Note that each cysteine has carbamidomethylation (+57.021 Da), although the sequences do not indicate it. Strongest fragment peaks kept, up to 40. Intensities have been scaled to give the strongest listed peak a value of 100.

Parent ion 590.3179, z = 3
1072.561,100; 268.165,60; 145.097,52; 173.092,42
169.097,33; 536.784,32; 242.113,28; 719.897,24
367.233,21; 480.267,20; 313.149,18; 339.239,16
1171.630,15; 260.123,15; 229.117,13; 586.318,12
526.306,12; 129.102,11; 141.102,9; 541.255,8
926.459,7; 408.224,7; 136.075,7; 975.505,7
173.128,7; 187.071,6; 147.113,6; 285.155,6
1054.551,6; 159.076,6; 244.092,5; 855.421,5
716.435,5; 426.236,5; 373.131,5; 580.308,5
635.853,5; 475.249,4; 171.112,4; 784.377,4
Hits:
- TASAPAVVPSGDKIGEAAK [0.99]
Modified residues: none | Monoisotopic mass: 1767.9367 Da | Error: -2.7 ppm | Backbone bonds with an ion: 11 of 18 | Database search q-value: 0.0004 | Peptide ends: one end was not made by the enzyme | Stretches of unproven order: T1-A2, P5-A6, S10-D12, K13-I14, G15-E16
Peak assignments:
1072.561  y11
268.165  internal PAV
145.097  y3^2+
173.092  b2
169.097  internal AP
536.784  y11^2+
242.113  b3-H2O
719.897  y15^2+
367.233  internal PAVV
313.149  b4-H2O
1171.630  y12
260.123  b3
586.318  y12^2+
129.102  y1-H2O
141.102  internal AP-CO
975.505  y10
187.071  internal GE
147.113  y1
1054.551  y11-H2O
159.076  internal AS
716.435  y7
580.308  b7-H2O
635.853  y13^2+
475.249  y5
171.112  internal AV

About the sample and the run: The digesting enzyme was trypsin. Ion dissociation was performed by HCD.